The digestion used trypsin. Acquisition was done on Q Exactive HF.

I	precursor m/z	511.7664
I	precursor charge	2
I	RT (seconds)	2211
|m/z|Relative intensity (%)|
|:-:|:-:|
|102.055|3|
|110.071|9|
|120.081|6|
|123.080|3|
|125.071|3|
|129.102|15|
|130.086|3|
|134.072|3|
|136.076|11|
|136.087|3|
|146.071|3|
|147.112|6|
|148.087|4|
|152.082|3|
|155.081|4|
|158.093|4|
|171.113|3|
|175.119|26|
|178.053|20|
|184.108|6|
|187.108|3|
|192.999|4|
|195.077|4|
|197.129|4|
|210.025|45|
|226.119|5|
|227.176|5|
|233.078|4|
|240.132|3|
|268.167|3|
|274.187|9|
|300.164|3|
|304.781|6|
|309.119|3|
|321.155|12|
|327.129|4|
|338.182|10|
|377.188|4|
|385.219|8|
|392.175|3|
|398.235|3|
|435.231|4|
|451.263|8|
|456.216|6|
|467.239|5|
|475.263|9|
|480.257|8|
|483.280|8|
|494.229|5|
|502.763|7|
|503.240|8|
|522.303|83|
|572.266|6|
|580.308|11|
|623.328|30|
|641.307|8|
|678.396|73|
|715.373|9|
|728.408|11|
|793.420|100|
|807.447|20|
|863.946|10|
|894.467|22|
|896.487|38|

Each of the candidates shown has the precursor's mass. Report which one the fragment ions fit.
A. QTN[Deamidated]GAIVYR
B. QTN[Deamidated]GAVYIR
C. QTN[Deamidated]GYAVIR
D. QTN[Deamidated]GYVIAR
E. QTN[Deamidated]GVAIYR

The peptide is QTN[Deamidated]GVAIYR (E).

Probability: 99%
Ion assignments: y1 at 175.119 | y2 at 338.182 | y3 at 451.263 | y4 at 522.303 | y6 at 678.396 | y7 at 793.420 | y8 at 894.467 | b6 at 572.266 | y1-NH3 at 158.093 | y2-NH3 at 321.155 | b3-H2O at 327.129 | p-H2O^2 at 502.763 | internal VA at 171.113 | immonium Y at 136.076